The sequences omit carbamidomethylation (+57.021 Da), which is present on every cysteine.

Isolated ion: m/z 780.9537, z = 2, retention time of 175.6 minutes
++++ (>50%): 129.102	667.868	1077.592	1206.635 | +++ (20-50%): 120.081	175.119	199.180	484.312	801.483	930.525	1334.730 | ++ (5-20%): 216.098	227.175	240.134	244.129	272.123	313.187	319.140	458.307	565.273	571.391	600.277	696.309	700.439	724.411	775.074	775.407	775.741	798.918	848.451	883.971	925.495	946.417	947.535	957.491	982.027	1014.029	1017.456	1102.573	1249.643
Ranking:
1. LIKEFETELAVIR (confident, 99%)
Modifications: none | Share of listed intensity explained: 55% | Bonds covered: 10 of 12 | Precursor neutral mass: 1559.893 Da | Residues whose order the peaks leave open: A10-I12
Peak identities: y11++ 667.868 | y10 1206.635 | y9 1077.592 | immonium F 120.081 | a2 199.180 | y8 930.525 | b4 484.312 | y7 801.483 | y1 175.119 | y11 1334.730 | y4 458.307 | y12++ 724.411 | b2 227.175 | y5 571.391 | y6 700.439

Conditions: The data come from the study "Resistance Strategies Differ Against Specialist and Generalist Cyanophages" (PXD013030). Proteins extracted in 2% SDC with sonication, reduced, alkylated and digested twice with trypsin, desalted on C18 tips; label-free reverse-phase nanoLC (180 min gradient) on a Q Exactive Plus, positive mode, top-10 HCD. Conditions of this sample: organism: Synechococcus; treatment: cyanophage infection. Peptides were generated by digestion with trypsin. How were the ions fragmented? By HCD.